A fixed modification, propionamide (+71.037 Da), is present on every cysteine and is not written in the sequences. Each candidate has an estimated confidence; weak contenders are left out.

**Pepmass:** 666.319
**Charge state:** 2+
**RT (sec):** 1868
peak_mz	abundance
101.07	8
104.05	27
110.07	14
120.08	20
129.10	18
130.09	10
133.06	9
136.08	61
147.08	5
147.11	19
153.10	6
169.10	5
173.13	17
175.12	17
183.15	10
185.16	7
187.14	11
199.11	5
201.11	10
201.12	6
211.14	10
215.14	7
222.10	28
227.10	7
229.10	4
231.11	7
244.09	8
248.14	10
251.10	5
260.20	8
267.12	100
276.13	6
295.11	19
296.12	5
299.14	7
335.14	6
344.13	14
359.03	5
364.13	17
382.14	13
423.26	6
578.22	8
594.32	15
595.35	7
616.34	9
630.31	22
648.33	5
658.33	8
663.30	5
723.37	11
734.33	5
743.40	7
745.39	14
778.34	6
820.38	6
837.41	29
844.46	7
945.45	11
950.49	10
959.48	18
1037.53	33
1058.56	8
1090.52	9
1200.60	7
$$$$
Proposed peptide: GSPMDVEAEIQR
How sure: 0.90
Modified residues: none
Elemental formula: C54H90N16O21S
Monoisotopic mass: 1330.6187 Da
Explained intensity: 13%
Bonds covered: 6 of 11
Observed mass: 1330.623 Da
Residues whose order the peaks leave open: G1-P3, A8-Q11
Peak identities:
- 101.07: Imm-Q
- 104.05: Imm-M
- 175.12: y1
- 616.34: y5
- 745.39: y6
- 844.46: y7
- 959.48: y8
- 1090.52: y9

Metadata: Protease: trypsin. The instrument in this experiment was Q Exactive.